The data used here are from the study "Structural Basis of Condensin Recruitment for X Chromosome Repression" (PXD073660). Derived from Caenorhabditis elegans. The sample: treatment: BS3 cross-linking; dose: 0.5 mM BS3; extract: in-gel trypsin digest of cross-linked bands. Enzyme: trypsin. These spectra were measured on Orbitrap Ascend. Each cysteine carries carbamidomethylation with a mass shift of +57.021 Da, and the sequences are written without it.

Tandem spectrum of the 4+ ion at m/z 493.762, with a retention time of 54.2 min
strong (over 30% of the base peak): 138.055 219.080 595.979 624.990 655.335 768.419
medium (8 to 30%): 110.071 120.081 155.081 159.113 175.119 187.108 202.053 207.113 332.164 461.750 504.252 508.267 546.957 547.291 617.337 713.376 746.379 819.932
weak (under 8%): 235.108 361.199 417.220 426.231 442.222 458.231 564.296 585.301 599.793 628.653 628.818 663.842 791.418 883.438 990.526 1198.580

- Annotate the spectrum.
  y1 +R (175.119), y4 +GGQ (417.220), y5 +S (504.252), y6 +L (617.337), y7 +E (746.379), y8 +H (883.438), y8²⁺ (442.222), y11 +DSL (1198.580), y11²⁺ (599.793), y12²⁺ +K (663.842), y13²⁺ +V (713.376), y15²⁺ +GV (791.418), y16²⁺ +G (819.932), y16³⁺ (546.957), y17³⁺ +F (595.979), y18³⁺ +S (624.990), b2 +VS (187.108), b6 (547.291), y12-NH3²⁺ (655.335), a2 (159.113), int SF-CO (207.113), int SF (235.108), H immonium (110.071), F immonium (120.081)

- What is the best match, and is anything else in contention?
  VSFGGVVKDSLHELSGGQR (confidence 99%)

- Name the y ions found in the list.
  y1, y4, y5, y6, y7, y8, y11, y12, y13, y15, y16, y17 and y18.

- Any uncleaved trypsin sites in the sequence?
  n = 1; after K8.